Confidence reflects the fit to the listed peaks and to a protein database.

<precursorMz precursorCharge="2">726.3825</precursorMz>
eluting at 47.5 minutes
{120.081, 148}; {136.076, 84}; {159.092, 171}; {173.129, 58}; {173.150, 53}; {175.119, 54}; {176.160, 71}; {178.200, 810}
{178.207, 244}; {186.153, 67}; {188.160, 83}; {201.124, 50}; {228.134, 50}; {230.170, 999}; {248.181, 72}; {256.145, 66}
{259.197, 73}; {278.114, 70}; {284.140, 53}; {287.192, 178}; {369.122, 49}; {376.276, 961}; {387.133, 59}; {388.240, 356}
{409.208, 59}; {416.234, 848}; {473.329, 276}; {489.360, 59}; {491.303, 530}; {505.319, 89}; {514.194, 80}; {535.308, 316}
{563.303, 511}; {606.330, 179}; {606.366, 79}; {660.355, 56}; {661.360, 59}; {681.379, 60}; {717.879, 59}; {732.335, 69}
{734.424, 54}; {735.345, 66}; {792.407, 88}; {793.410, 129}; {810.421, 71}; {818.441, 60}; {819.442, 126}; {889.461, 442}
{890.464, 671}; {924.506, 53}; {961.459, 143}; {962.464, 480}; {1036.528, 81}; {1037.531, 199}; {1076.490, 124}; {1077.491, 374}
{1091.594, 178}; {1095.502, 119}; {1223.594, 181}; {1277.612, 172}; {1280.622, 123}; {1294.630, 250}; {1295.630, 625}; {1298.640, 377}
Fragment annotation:
376.276: y1
491.303: y2
606.330: y3
792.407: y4
889.461: y5
1036.528: y6
287.192: b1
416.234: b2
563.303: b3
660.355: b4
961.459: b6
1076.490: b7
259.197: a1
388.240: a2
535.308: a3
514.194: internal PWDD
120.081: Imm-F
159.092: Imm-W
230.170: cleaved tag
Likeliest peptide: [TMT6plex]-GEFPWDDK[TMT6plex]
Estimated confidence: firm
Competing matches: none close
PTMs: a TMT 6/10/11-plex tag on the N-terminus and a TMT 6/10/11-plex tag on K8 | Chemical formula: C62[13C]8H100N12[15N]2O19 | Theoretical neutral mass: 1450.7498 Da | Mass error: +0.4 ppm | Bonds covered: 7 of 7 | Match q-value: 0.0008 | Order taken from the database: none

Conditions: The sample was sourced from Mus musculus. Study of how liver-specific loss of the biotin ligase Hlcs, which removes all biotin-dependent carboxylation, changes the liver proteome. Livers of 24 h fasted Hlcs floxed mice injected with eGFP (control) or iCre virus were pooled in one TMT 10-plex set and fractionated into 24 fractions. Recorded for this sample: run type: fraction series; material: liver; genotype: Hlcs floxed; time: 24 h fasted; tmt mix: eGFP-injected control and iCre-injected Hlcs liver knockout; fraction: 1. Proteolytic enzyme: trypsin. Spectra were recorded on Orbitrap Fusion Lumos using HCD fragmentation.